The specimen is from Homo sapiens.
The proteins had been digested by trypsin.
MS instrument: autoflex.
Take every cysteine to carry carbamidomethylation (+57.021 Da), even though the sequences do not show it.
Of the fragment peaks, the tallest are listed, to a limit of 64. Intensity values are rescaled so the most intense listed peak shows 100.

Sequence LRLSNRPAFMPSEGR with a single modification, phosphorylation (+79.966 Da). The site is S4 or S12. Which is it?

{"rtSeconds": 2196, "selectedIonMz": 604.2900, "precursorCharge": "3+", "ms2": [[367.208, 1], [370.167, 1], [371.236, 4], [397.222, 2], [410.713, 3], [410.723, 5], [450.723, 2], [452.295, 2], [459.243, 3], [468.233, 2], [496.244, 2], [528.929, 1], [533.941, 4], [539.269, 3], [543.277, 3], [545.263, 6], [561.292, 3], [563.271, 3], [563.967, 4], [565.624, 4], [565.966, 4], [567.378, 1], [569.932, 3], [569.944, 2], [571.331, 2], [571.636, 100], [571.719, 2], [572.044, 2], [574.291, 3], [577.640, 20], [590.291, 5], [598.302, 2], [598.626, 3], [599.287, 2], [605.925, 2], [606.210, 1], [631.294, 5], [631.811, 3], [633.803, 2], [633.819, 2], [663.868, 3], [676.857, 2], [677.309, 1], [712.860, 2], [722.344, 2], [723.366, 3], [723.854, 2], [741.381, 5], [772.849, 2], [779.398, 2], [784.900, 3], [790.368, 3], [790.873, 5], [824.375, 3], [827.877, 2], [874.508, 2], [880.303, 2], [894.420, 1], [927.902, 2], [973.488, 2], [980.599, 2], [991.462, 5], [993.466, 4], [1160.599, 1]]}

S4 is the modified position, so the peptide reads LRLS(ph)NRPAFMPSEGR. What is seen for b7 2+ at 459.243, y5 at 545.263 and y9 at 991.462 fits S4 and does not fit S12.

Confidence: 98%
Fragment ions: 571.636: parent-H3PO4 3+, 545.263: y5, 631.294: internal PAFMPS, 741.381: b13-H3PO4 2+, 790.873: b13 2+ isotope, 991.462: y9, 459.243: b7 2+, 598.626: parent-NH3 3+, 574.291: y10 2+, 410.713: b6 2+, 790.368: b13 2+, 598.302: parent-H2O 3+, 633.819: b10 2+, 452.295: b4-H3PO4, 676.857: b12-H3PO4 2+, 496.244: y9 2+, 450.723: b7-NH3 2+, 894.420: y8